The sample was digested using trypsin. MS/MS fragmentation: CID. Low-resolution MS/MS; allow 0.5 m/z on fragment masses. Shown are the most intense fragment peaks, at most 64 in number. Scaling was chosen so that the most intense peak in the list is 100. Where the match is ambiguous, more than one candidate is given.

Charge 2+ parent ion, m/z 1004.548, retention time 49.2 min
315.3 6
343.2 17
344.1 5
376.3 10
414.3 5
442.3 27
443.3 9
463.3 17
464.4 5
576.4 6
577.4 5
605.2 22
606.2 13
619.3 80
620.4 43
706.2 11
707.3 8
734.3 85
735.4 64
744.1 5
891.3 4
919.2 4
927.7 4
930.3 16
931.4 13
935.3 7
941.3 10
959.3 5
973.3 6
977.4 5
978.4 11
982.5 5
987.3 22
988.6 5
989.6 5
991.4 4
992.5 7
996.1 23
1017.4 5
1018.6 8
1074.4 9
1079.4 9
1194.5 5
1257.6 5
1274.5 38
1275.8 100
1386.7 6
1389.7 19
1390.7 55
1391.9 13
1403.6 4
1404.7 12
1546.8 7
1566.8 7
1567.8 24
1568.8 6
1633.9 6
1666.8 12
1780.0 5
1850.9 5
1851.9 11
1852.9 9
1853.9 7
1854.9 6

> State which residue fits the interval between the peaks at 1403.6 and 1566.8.
With a residue mass of 163.1, tyrosine (Y) matches the gap of 163.2.

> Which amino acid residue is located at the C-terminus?
It is lysine (K).

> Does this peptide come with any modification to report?
Yes, as follows: a TMT 6/10/11-plex tag on the N-terminus, carbamidomethylation on C6 and a TMT 6/10/11-plex tag on K14.

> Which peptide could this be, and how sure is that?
{"[+229.1629]-LVYEPC[+57.0215]SPVDGVSK[+229.1629]": 0.99}

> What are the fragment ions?
a1 (315.3); b1 (343.2); y1 (376.3); a2 (414.3); b2 (442.3); b2 13C (443.3); y2 (463.3); y2 13C (464.4); b3 (605.2); y4 (619.3); y4 13C (620.4); a4 (706.2); y5 or b4 (734.3); y7 (930.3); b6-H2O (973.3); b6 (991.4); y8 (1017.4); y10 (1274.5); y11-NH3 (1386.7); b10 (1389.7); y11 (1403.6); y12 (1566.8)